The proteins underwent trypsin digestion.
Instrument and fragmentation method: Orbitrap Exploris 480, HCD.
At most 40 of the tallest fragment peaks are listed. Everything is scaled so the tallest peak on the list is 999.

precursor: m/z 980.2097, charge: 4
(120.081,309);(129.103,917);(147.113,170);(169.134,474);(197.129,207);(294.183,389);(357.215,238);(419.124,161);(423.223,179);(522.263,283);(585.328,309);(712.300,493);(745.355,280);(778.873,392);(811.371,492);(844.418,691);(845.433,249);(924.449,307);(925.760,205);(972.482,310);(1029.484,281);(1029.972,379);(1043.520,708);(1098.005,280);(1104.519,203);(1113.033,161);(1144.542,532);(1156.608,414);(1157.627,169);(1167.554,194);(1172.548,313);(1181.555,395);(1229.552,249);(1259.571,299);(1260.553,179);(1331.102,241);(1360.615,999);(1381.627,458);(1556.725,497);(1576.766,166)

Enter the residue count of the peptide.
Residue count: 34.

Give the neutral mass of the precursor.
3916.810 Da, found by subtracting 1.00728 from the m/z and multiplying the difference by 4.

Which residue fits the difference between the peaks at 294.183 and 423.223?
The observed gap, 129.040, agrees with the residue mass of glutamate (E), 129.043.

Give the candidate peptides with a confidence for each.
#1 KLDIDC(+57.02)VQAITGFDFHGGYSHPVTDGYIVC(+57.02)EEFK	0.99

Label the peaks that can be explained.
[(120.081, "Imm-F"), (129.103, "y1-H2O+"), (147.113, "y1+"), (169.134, "internal PV-CO"), (197.129, "internal PV"), (294.183, "y2+"), (357.215, "b3+"), (419.124, "internal C(+57.02)EE"), (423.223, "y3+"), (522.263, "b9++"), (585.328, "b5+"), (712.300, "y5+"), (745.355, "b6+"), (778.873, "y13++"), (811.371, "y6+"), (844.418, "b7+"), (924.449, "y7+"), (972.482, "b8+"), (1029.484, "y18++"), (1043.520, "b9+"), (1098.005, "y19++"), (1104.519, "b20-NH3++"), (1113.033, "b20++"), (1144.542, "y9+"), (1156.608, "b10+"), (1172.548, "b21-H2O++"), (1181.555, "b21++"), (1259.571, "y10+"), (1331.102, "y23++"), (1360.615, "y11+"), (1381.627, "y24++"), (1556.725, "y13+"), (1576.766, "b14+")]

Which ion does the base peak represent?
It is y11+ at m/z 1360.615: the last 11 residues (TDGYIVCEEFK), charge 1+.

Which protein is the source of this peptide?
DNA repair protein complementing XP-C cells (XPC, Q01831), residues 785 to 818.

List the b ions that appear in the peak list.
b3, b5, b6, b7, b8, b9, b10, b14, b20 and b21.